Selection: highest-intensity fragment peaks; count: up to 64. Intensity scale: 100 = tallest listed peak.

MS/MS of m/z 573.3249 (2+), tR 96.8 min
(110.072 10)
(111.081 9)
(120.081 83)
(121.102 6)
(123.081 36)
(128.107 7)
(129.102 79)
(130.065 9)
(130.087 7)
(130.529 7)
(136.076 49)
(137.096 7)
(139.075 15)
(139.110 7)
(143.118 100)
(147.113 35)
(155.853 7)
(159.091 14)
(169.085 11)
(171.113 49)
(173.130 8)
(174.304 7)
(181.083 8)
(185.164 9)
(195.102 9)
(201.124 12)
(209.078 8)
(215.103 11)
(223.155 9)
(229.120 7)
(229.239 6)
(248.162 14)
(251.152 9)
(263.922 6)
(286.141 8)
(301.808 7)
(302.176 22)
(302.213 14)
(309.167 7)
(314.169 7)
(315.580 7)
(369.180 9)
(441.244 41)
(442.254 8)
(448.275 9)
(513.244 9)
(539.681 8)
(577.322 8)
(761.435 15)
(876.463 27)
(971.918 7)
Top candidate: GLVDAIESLTK - 0.99
Calculated monoisotopic mass: 1144.6340 Da | Precursor mass error: +1.1 ppm | Share of listed intensity explained: 41% | Bond coverage: 7 of 10 | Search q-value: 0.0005 | Protein: Phosphoglycerate kinase (PTTT1_LOCUS21198, A0A8J9S5R0) | Neutral mass: 1144.635 Da
Matched peaks: 129.102 y1-H2O, 130.087 y1-NH3, 143.118 a2, 147.113 y1, 171.113 b2, 248.162 y2, 286.141 int(VDA), 314.169 int(AIE), 448.275 y4, 577.322 y5, 761.435 y7, 876.463 y8

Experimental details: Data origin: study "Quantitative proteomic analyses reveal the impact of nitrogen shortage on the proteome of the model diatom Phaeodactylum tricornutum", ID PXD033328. Sample from Phaeodactylum tricornutum. 20 µg protein stacked in NuPAGE gel, in-gel trypsin digestion, tip-based strong cation exchange into 4 fractions, C18 desalting; nanoLC (Reprosil C18, 140 min gradient) on Q Exactive HF, data-dependent MS/MS. The sample: strain: Pt1 CCMP2561; material: cells; time: 7 days. Protein cleavage by trypsin. These are HCD spectra acquired on Q Exactive HF.